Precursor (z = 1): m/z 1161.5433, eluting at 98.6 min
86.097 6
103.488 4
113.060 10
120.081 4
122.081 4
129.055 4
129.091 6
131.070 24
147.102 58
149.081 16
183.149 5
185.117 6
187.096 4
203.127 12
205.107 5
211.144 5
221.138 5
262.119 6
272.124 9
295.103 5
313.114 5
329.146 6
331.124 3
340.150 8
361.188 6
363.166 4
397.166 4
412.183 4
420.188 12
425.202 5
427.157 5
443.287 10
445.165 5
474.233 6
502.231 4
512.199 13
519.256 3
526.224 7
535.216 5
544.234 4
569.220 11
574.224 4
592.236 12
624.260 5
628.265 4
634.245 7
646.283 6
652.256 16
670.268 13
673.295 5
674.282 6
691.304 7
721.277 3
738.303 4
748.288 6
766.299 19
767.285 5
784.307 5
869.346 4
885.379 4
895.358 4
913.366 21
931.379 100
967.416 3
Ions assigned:
b3 340.150
b5 512.199
b6 569.220
b7 670.268
b8 784.307
b9 931.379
b7-18 652.256
b8-18 766.299
b8-17 767.285
b9-18 913.366
int VGD 272.124
int VGDG 329.146
int GDGT 331.124
int NFV 361.188
int TNF 363.166
int GTNF 420.188
imm. L/I 86.097
imm. F 120.081
Sequence: [Gln->pyro-Glu]-QEVGDGTNFVL
Conf.: high, 99%
Alternatives: nothing close
Modified residues: cyclisation to pyroglutamate on the N-terminus
Elemental formula: C51H76N12O19
Bonds covered: 6 of 10
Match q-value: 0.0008
Taxon: Homo sapiens
Order not shown by the fragments: Q1-V3, G4-D5, V10-L11

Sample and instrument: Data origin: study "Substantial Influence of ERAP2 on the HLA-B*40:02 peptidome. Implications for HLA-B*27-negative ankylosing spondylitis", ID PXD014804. The sample was prepared from Homo sapiens. HLA class I peptides immunopurified from 1x10^9 cells with W6/32 antibody, eluted with 1% TFA, 5 kDa filtered; Reprosil C18-Aqua capillary column, 180 min 7-40% acetonitrile gradient, Q Exactive Plus data-dependent MS/MS. Conditions of this sample: strain: HMy2.C1R transfected with HLA-B*40:02; material: B lymphoblastoid cells; extract: HLA class I-bound peptides (W6/32 immunoaffinity, acid elution). Protease digestion: not performed. Fragmentation used: HCD.